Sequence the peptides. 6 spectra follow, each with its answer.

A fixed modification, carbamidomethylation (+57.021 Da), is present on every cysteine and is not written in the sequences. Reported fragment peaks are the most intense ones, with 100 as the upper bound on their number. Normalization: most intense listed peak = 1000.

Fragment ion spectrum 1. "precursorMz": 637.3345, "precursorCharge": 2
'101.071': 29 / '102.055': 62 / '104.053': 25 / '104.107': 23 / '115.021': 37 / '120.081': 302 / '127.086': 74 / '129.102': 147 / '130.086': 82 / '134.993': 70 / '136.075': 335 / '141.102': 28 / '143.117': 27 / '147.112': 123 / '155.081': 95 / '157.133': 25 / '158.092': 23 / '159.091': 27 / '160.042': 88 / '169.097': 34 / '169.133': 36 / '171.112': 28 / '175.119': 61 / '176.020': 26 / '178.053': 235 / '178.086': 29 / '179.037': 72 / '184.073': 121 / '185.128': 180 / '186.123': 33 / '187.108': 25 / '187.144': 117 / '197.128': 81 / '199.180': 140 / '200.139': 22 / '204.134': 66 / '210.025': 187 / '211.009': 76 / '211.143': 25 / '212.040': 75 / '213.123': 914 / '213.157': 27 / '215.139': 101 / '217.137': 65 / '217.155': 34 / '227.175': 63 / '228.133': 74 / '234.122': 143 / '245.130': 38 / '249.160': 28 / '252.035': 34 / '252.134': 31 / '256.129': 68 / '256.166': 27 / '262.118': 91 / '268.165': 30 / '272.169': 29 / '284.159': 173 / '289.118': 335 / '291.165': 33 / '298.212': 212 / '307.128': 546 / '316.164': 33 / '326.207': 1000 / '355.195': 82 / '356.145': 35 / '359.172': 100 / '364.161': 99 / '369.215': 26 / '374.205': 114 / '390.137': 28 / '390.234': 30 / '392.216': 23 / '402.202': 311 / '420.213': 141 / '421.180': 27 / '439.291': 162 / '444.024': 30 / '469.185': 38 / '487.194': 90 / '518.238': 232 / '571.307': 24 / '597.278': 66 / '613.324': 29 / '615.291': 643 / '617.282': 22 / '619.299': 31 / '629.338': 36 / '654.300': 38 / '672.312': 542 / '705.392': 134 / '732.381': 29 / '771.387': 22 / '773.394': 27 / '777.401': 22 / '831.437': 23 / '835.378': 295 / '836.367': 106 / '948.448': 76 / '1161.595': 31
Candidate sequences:
- [Acetyl]-GILLYGPPGCGK | very high
Modifications: acetylation on the N-terminus | Order taken from the database: G1-I2
Matched peaks:
mz,ion
326.207,b3
213.123,b2
615.291,y6
672.312,y7
136.075,imm Y
835.378,y8
518.238,y5
298.212,a3
185.128,a2
439.291,b4
129.102,y1-H2O
199.180,IL-CO internal
147.112,y1
364.161,y3
155.081,GP internal
130.086,y1-NH3
127.086,GP-CO internal
204.134,y2
227.175,IL internal
469.185,PPGCG internal
186.123,y2-H2O
252.134,GPP internal
421.180,y4
187.108,y2-NH3

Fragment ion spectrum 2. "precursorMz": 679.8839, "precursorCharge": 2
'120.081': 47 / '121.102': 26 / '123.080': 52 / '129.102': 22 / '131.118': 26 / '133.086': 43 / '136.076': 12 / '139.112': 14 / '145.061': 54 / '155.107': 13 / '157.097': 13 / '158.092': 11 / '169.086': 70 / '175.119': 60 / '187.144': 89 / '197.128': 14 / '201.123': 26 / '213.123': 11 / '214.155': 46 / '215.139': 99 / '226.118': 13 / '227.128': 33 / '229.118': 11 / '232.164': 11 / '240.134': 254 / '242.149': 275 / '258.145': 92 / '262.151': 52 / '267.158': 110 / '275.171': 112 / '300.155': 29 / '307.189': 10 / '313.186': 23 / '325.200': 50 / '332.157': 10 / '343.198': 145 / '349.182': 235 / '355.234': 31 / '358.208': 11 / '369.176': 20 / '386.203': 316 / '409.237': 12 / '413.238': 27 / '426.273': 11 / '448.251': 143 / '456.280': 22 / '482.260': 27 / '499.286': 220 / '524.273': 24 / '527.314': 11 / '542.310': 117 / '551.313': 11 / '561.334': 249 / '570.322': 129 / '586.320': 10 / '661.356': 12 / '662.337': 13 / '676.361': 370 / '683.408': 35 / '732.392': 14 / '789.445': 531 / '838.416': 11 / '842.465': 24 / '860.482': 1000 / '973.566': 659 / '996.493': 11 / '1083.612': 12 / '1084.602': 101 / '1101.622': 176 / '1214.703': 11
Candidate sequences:
- [Carbamyl]-TLQLALDLVSSR | very high
Modifications: carbamylation on the N-terminus | Order taken from the database: none
Matched peaks:
mz,ion
860.482,y8
973.566,y9
789.445,y7
676.361,y6
386.203,b3
242.149,LQ internal
240.134,b2-H2O
561.334,y5
349.182,y3
499.286,b4
1101.622,y10
448.251,y4
570.322,b5
542.310,y10-H2O++
1084.602,y10-NH3
258.145,b2
175.119,y1
145.061,b1
262.151,y2
214.155,LQ-CO internal
683.408,b6
355.234,LQL internal
300.155,ALD internal
482.260,b4-NH3
413.238,LALD internal
201.123,LD-CO internal
842.465,y8-H2O
313.186,QLA internal
369.176,b3-NH3
1083.612,y10-H2O
1214.703,y11
551.313,y10++
158.092,y1-NH3
426.273,LQLA internal
229.118,LD internal
358.208,a3
332.157,y3-NH3

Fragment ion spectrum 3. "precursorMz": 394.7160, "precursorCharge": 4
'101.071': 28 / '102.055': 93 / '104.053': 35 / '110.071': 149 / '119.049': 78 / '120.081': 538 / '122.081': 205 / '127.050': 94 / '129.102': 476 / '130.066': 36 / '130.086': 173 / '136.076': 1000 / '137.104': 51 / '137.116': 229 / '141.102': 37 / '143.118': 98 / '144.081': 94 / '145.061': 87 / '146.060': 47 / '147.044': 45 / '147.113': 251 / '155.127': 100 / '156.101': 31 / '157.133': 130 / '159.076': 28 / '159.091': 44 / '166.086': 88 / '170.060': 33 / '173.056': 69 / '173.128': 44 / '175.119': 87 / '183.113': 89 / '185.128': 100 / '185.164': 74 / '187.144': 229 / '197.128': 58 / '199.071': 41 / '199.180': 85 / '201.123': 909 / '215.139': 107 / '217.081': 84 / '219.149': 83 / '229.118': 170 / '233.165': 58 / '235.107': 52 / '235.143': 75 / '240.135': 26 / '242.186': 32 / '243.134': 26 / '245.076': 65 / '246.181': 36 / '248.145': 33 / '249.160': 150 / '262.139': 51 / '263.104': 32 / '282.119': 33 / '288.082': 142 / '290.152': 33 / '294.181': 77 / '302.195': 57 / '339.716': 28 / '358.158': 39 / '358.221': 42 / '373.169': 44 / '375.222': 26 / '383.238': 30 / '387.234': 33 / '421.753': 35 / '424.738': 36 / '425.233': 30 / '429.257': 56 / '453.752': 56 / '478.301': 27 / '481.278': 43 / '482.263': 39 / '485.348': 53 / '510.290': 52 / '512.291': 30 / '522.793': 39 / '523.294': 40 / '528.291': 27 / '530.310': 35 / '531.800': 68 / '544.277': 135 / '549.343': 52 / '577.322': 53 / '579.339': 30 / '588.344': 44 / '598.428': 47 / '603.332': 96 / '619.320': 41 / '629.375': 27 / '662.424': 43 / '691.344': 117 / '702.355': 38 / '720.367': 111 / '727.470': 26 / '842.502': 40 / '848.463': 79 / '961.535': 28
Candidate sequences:
- N[Deamidated]GDILTLKTHSTFK | very high
Modifications: deamidation on N1 | Order taken from the database: N1-G2, S11-T12
Matched peaks:
mz,ion
120.081,imm F
129.102,y1-H2O
147.113,y1
130.086,y1-NH3
110.071,imm H
288.082,b3
720.367,y6
145.061,a2
848.463,y7
294.181,y2
173.056,b2
531.800,y9++
588.344,y10++
481.278,y8++
619.320,y5
523.294,y9-H2O++ isotope
482.263,y4
522.793,y9-H2O++
702.355,y6-H2O
424.738,y7++
579.339,y10-H2O++

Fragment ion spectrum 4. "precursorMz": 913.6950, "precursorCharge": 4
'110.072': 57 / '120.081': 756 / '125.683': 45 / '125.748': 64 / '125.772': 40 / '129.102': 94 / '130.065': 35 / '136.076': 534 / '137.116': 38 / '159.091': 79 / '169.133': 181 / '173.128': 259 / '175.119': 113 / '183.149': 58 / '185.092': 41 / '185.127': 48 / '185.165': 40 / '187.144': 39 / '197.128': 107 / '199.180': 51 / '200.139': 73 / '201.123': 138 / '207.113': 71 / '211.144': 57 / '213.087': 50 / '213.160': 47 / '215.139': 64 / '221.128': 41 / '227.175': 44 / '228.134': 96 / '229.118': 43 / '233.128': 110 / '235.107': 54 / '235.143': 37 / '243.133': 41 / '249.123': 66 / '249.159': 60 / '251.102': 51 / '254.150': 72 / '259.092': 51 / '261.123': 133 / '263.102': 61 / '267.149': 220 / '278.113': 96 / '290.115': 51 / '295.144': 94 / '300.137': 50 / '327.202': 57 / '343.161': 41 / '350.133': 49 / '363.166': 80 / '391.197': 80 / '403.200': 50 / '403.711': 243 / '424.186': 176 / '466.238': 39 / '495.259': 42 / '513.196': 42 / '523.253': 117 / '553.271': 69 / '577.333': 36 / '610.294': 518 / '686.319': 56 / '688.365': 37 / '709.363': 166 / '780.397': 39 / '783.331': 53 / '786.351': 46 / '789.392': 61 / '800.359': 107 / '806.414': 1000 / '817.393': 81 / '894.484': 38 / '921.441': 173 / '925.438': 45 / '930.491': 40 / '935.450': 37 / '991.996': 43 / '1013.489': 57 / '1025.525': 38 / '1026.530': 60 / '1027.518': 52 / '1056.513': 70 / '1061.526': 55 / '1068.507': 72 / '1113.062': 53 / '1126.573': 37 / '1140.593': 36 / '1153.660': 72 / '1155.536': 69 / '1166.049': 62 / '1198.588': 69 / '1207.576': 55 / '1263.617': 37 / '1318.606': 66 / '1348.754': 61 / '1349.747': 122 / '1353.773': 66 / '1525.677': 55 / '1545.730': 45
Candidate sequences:
- FFPYYVYNIIGGLDEEGKGAVYSFDPVGSYQR with an M+1 precursor | high
Modifications: none | Order taken from the database: P3-V6, Y7-I9, G11-K18, G19-V21, Y30-Q31
Matched peaks:
mz,ion
806.414,y7
120.081,imm F
136.076,imm Y
610.294,y5
403.711,y7++
267.149,a2
169.133,PV-CO internal
424.186,PYY internal
921.441,y8
709.363,y6
201.123,LD-CO internal
261.123,PY internal
523.253,PYYV internal
175.119,y1
233.128,PY-CO internal
197.128,PV internal
800.359,PYYVYN internal
278.113,YN internal
228.134,NI internal
295.144,b2
817.393,b6
391.197,YNI internal
200.139,NI-CO internal
254.150,PVG internal
1068.507,y9
207.113,SF-CO internal
553.271,y4
1155.536,y10
1318.606,y11
1166.049,y22++
263.102,FD internal
789.392,y7-NH3
686.319,PYYVY internal
1207.576,b9
235.107,SF internal
251.102,YS internal
199.180,II-CO internal
259.092,EE internal
213.087,DP internal
350.133,SFD internal
1545.730,y14
227.175,II internal
229.118,LD internal
513.196,YSFD internal
185.092,DP-CO internal
343.161,GGLD internal
466.238,y3

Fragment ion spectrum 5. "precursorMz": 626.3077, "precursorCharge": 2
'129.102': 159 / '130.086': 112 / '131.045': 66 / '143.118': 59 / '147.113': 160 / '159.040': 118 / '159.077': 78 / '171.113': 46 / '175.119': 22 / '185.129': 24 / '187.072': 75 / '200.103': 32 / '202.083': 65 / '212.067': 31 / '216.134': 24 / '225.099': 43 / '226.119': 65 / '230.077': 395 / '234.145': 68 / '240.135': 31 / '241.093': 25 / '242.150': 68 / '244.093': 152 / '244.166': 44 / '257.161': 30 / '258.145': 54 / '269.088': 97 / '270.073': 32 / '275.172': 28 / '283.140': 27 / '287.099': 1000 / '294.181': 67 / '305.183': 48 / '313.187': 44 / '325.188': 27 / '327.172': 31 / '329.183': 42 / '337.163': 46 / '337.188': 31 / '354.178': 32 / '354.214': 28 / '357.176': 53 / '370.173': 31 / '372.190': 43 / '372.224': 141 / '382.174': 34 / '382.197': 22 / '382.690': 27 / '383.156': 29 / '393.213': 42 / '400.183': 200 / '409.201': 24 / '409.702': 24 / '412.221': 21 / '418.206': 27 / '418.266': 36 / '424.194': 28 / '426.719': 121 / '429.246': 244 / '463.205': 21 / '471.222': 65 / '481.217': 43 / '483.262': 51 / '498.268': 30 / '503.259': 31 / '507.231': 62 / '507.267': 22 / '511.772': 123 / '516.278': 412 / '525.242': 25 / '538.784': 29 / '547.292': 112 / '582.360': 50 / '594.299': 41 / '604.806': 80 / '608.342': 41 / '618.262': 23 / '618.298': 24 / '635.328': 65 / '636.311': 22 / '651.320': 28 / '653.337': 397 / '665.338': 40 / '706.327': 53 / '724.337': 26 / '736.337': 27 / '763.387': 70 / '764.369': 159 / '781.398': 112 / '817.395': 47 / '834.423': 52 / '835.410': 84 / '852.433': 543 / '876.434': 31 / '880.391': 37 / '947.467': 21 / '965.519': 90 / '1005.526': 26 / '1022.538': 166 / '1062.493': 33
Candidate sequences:
- [Carbamyl]-DAGLAQHSGPQK | very high
Modifications: carbamylation on the N-terminus | Order taken from the database: none
Matched peaks:
mz,ion
287.099,b3
852.433,y8
516.278,y5
653.337,y6
230.077,b2
429.246,y4
400.183,b4
1022.538,y10
147.113,y1
764.369,y7-NH3
129.102,y1-H2O
372.224,y3
511.772,y10++
426.719,y8++
159.040,b1
130.086,y1-NH3
781.398,y7
547.292,y11++
269.088,b3-H2O
965.519,y9
835.410,y8-NH3
763.387,y7-H2O
242.150,AGL internal
131.045,a1
471.222,b5
202.083,a2
635.328,y6-H2O
226.119,PQ internal
143.118,GL-CO internal
258.145,y2-NH3
834.423,y8-H2O
483.262,y9++
337.163,AQH internal
171.113,GL internal
313.187,LAQ internal
225.099,HS internal
372.190,a4
880.391,b9
382.174,b4-H2O
200.103,AQ internal
327.172,y6++
503.259,y10-NH3++
370.173,SGPQ internal
212.067,b2-H2O
498.268,y5-H2O
257.161,y2-H2O
538.784,y11-NH3++
424.194,AQHS internal
275.172,y2
354.214,y3-H2O
418.206,y8-NH3++
382.690,y7-NH3++
736.337,b7
283.140,GPQ internal
185.129,LA internal
636.311,y6-NH3
382.197,y7-H2O++
412.221,y4-NH3

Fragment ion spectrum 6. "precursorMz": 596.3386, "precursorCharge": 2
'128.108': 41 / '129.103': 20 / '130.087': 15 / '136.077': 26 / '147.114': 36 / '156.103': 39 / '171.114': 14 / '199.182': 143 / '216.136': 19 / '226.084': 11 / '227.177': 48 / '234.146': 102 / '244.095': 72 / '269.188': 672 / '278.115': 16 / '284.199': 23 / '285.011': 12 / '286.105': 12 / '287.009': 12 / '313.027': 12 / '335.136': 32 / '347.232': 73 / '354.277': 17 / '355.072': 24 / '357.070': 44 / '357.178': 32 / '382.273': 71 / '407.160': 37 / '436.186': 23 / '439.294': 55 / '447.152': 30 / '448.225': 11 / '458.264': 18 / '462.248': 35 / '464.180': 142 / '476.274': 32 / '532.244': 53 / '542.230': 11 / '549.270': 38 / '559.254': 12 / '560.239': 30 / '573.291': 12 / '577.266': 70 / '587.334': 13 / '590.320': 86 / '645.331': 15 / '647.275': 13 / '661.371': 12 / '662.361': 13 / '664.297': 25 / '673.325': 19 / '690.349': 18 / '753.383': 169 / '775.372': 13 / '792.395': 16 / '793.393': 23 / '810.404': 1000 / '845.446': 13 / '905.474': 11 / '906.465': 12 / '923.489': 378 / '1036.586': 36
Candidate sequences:
- [Acetyl]-LLLGYNEISK | very high
Modifications: acetylation on the N-terminus | Order taken from the database: none
Matched peaks:
mz,ion
810.404,y7
269.188,b2
923.489,y8
753.383,y6
199.182,LL-CO internal
464.180,GYNE internal
234.146,y2
590.320,y5
347.232,y3
244.095,NE internal
382.273,b3
439.294,b4
227.177,LL internal
128.108,a1
156.103,b1
407.160,YNE internal
147.114,y1
462.248,y8++
335.136,GYN internal
357.178,NEI internal
476.274,y4
136.077,imm Y
284.199,LLG internal
129.103,y1-H2O
216.136,y2-H2O
458.264,y4-H2O
354.277,a3
278.115,YN internal
792.395,y7-H2O
130.087,y1-NH3
171.114,LG internal
845.446,b7
587.334,prec-H2O++
906.465,y8-NH3
573.291,y5-NH3
226.084,NE-H2O internal
448.225,LGYN internal
905.474,y8-H2O

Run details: The sample was sourced from Homo sapiens. Cleaved with trypsin. Fragmented by HCD.